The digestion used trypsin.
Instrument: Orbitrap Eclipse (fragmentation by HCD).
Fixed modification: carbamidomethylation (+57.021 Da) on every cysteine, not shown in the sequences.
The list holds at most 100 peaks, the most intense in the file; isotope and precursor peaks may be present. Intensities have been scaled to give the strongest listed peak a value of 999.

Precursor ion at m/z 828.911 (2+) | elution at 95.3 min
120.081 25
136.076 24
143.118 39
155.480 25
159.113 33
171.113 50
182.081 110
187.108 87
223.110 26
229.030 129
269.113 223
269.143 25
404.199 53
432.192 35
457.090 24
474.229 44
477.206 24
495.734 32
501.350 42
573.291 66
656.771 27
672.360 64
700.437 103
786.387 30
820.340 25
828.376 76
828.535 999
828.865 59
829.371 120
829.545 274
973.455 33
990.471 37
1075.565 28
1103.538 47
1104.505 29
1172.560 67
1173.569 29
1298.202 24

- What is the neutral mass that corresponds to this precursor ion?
  1655.807 Da [(m/z − 1.00728) × 2].

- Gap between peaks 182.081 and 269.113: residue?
  Observed 87.032, residue mass 87.032, matched to serine (S).

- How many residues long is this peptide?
  Peptide length = 16 residues.

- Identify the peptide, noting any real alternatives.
  VASSDLVNM[Oxidation]GISVVSY [secure, 99%]

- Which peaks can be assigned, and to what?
  * 136.076 = imm Y
* 143.118 = a2
* 159.113 = int SV-CO
* 171.113 = b2
* 182.081 = y1
* 187.108 = int SV
* 269.113 = y2
* 432.192 = int NM[Oxidation]GI
* 573.291 = b6
* 672.360 = b7
* 786.387 = b8
* 990.471 = b10
* 1103.538 = b11
* 1172.560 = b12-H2O
* 1173.569 = b12-H2O isotope

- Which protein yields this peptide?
  Flotillin-1 (FLOT1, O75955), residues 134 to 149.